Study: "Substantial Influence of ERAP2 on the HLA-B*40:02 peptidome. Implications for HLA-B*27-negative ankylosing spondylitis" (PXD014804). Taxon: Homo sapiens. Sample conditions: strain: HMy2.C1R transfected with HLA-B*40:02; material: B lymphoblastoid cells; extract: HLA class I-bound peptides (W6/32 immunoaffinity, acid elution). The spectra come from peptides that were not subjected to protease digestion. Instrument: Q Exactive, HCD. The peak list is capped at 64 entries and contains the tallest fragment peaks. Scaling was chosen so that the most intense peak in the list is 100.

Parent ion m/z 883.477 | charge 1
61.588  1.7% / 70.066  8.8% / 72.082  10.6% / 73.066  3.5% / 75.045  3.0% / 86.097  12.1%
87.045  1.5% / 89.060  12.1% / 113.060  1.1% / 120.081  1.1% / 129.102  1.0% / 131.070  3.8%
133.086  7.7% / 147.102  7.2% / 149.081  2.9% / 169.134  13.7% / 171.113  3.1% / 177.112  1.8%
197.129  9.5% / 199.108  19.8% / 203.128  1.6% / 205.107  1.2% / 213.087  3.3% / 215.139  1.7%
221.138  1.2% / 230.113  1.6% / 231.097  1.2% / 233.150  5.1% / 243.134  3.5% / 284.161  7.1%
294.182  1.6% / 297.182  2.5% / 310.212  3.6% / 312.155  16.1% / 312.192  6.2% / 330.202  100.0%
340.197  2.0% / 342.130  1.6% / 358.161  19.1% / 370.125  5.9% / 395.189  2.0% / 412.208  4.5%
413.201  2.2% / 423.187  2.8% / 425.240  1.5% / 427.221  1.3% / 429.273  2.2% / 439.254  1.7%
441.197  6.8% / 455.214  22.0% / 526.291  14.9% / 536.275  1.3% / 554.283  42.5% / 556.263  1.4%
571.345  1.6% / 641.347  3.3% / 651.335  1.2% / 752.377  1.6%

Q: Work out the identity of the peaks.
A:
330.20 → y3
554.28 → b5
455.21 → b4
199.11 → int. PT
358.16 → b3
312.16 → int. DPV
526.29 → a5
169.13 → int. PV-CO
86.10 → imm. L/I
72.08 → imm. V
197.13 → int. PV
70.07 → imm. P
441.20 → int. EDPV
312.19 → y3-H2O
233.15 → y2
243.13 → b2
213.09 → int. DP
641.35 → y6
171.11 → int. PT-CO
429.27 → y4
215.14 → a2
752.38 → b7
342.13 → int. EDP
294.18 → int. PVP
536.28 → b5-H2O
427.22 → a4
651.34 → b6

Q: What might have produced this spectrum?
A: IEDPVPTL
Certainty: 99%

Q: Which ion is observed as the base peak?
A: Ion: y3. m/z: 330.202. Corresponds to the last 3 residues (PTL), charge 1+.

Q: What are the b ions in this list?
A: b2, b3, b4, b5, b6 and b7.